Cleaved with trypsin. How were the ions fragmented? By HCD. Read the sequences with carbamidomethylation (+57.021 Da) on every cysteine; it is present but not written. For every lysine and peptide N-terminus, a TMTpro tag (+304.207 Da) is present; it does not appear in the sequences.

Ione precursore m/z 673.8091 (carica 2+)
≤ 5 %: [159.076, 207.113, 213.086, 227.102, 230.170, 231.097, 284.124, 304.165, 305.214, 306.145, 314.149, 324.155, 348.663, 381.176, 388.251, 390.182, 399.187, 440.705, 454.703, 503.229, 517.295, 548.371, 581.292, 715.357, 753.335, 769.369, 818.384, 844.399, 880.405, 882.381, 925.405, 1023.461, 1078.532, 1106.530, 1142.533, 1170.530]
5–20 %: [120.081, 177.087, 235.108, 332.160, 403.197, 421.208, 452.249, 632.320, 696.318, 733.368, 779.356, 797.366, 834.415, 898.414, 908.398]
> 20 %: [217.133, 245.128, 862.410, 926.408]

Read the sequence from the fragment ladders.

The precursor ion (m/z 673.8091, charge 2+) has a neutral mass of 1345.604 Da.

y-ion ladder, read starting at the C-terminus, from H2O plus a proton (19.018):
y2 177.087: +158.069 = a gap that could be A + S, or G + T
y3 324.155: +147.068 = F
y4 421.208: +97.053 = P
Taking the last y ion from MH+ leaves 925.40 = a gap, left open

b ions read from the N-terminal end; the starting point is a proton (1.007):
b1 452.249: +451.242 = M(+15.99) with the terminal +304.21
b2 581.292: +129.043 = E
b3 696.318: +115.026 = D
b4 797.366: +101.048 = T
b5 926.408: +129.042 = E
b6 1023.461: +97.053 = P
b7 1170.530: +147.069 = F
Last b ion to whole peptide (MH+, less water): 158.07 = a gap that could be A + S, or G + T

From these steps alone: M[+15.9949]EDTEPF[gap 158.069].

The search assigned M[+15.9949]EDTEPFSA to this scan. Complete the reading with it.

SA weighs 158.069, for the gap of 158.069.
The peptide's calculated mass is 1345.603 Da.

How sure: confident
Explained peaks:
120.081,imm(F)
159.076,y2-H2O
177.087,y2
207.113,int. FS-CO
213.086,int. TE-H2O
217.133,int. PF-CO
227.102,int. EP
231.097,int. TE
235.108,int. FS
245.128,int. PF
305.214,cleaved tag
306.145,y3-H2O
314.149,int. PFS-H2O
324.155,y3
332.160,int. PFS
403.197,y4-H2O
421.208,y4
452.249,b1
517.295,b2-CH4SO
581.292,b2
632.320,b3-CH4SO
696.318,b3
733.368,b4-CH4SO
769.369,a4
779.356,b4-H2O
797.366,b4
862.410,b5-CH4SO
898.414,a5
908.398,b5-H2O
926.408,b5
1023.461,b6
1106.530,b7-CH4SO
1142.533,a7
1170.530,b7